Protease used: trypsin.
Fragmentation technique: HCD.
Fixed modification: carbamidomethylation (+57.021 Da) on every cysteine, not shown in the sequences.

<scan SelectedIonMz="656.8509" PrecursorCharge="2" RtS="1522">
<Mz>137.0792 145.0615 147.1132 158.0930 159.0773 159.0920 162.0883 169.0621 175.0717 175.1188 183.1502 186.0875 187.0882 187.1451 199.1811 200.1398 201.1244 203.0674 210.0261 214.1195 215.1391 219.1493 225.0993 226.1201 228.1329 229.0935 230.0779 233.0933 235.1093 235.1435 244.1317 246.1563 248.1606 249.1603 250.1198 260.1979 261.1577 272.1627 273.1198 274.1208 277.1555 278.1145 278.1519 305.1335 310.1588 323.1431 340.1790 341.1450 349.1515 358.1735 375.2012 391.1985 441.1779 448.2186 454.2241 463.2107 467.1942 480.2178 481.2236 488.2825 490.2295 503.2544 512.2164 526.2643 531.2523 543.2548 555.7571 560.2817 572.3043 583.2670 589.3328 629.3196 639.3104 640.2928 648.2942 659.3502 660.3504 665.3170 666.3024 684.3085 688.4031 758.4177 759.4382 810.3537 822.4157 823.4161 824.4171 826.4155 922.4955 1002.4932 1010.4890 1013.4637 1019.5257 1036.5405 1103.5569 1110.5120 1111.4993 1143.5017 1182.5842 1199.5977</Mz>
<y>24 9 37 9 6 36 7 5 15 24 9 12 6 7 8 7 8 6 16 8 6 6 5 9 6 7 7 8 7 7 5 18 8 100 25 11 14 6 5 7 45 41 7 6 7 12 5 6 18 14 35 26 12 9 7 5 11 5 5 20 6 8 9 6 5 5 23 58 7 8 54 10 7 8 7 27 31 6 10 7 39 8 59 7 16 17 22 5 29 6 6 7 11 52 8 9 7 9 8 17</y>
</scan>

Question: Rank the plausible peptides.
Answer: IYNYAVTLNNK, 0.99

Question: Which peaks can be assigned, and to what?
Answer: y(1)+ 147.1132, y(2)-NH3+ 244.1317, a(2)+ 249.1603, y(2)+ 261.1577, int AVT 272.1627, b(2)+ 277.1555, int NYA 349.1515, y(3)-NH3+ 358.1735, y(3)+ 375.2012, b(3)+ 391.1985, int YNY 441.1779, int NYAV 448.2186, y(4)+ 488.2825, int YNYA 512.2164, y(5)-NH3+ 572.3043, y(5)+ 589.3328, y(6)+ 688.4031, y(7)+ 759.4382, y(8)+ 922.4955, y(9)-NH3+ 1019.5257, y(9)+ 1036.5405, y(10)-NH3+ 1182.5842, y(10)+ 1199.5977

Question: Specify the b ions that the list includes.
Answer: b2 and b3.

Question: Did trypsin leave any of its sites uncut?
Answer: Zero missed sites.

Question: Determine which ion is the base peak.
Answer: That peak, m/z 249.1603, is a(2)+: the first 2 residues (IY), charge 1+, minus CO.